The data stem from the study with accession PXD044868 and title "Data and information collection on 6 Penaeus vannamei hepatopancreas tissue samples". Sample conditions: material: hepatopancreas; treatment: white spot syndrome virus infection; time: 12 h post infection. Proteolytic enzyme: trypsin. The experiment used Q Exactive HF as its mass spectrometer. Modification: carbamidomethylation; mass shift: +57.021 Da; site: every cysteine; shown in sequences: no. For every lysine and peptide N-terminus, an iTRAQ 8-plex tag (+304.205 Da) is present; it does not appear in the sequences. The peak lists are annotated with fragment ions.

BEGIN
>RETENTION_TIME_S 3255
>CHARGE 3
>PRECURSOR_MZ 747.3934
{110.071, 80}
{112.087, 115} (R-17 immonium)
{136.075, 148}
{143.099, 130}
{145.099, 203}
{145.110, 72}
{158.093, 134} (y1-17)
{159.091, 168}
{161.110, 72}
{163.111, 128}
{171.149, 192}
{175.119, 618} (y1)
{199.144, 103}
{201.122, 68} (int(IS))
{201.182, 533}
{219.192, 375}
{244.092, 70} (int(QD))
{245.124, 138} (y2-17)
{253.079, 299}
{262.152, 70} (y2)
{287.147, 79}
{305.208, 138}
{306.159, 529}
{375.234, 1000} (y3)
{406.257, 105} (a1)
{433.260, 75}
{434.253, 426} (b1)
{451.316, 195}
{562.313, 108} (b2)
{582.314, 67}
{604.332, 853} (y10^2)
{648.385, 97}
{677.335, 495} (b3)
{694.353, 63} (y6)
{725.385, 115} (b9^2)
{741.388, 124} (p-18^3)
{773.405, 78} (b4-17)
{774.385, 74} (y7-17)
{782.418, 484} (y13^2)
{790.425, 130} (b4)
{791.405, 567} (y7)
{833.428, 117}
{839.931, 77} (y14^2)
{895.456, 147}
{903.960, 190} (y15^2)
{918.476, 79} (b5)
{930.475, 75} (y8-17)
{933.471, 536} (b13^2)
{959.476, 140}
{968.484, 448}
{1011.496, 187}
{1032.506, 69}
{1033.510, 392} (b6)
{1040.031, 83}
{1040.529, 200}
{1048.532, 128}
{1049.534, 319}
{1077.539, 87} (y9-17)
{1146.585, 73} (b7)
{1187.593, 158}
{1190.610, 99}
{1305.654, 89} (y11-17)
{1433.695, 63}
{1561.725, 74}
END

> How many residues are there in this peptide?
The peptide is 16 residues long.

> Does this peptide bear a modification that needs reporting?
Negative.

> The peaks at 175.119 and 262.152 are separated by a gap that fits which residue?
The difference is 87.033, which corresponds to serine (S), residue mass 87.032.

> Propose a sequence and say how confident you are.
EQDLQDLFRPFGDISR (secure)